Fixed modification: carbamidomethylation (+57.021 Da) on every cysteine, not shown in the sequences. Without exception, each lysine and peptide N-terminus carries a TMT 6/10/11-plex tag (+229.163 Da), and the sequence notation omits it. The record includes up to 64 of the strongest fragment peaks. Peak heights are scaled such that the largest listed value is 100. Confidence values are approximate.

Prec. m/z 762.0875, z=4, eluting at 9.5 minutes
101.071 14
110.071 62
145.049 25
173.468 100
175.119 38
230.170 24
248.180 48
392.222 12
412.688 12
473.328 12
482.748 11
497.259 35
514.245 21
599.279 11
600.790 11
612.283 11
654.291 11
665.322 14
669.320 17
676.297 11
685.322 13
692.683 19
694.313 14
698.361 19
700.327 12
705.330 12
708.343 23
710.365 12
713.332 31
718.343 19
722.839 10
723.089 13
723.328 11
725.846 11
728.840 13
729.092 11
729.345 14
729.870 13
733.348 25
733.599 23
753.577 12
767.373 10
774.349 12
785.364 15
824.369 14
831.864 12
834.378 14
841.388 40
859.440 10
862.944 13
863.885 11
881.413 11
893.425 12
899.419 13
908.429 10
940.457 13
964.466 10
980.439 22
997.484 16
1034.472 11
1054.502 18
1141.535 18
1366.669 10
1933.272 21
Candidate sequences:
#1 M[Oxidation]NVGDHQSTM[Oxidation]AGGNENSGGVQTDHQGR [fairly high, 90%]
Precursor error: -1.8 ppm
Explained intensity: 35%
Bonds covered: 12 of 26
Taxon: Chaetomium thermophilum
Neutral mass: 3044.321 Da
Interpreted peaks: 101.071: Imm-Q; 110.071: Imm-H; 175.119: y1; 230.170: tag ion; 412.688: y7-NH3²⁺; 497.259: y4; 514.245: b7²⁺; 599.279: b9-H2O²⁺; 612.283: y5; 713.332: y6; 774.349: b13²⁺; 824.369: y7-NH3; 841.388: y7; 881.413: b6-H2O; 899.419: b6; 940.457: y8; 997.484: y9; 1054.502: y10; 1141.535: y11

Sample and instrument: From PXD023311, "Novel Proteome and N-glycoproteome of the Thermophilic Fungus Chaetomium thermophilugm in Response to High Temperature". Source organism: Thermochaetoides thermophila. Sample details: strain: CGMCC 3.17990; material: mycelium; medium: CCM medium; time: 3 days growth; temperature: 30, 50 and 55 °C mixed in one TMT set; fraction: 2. Enzyme: trypsin. Instrument: Q Exactive Plus, HCD.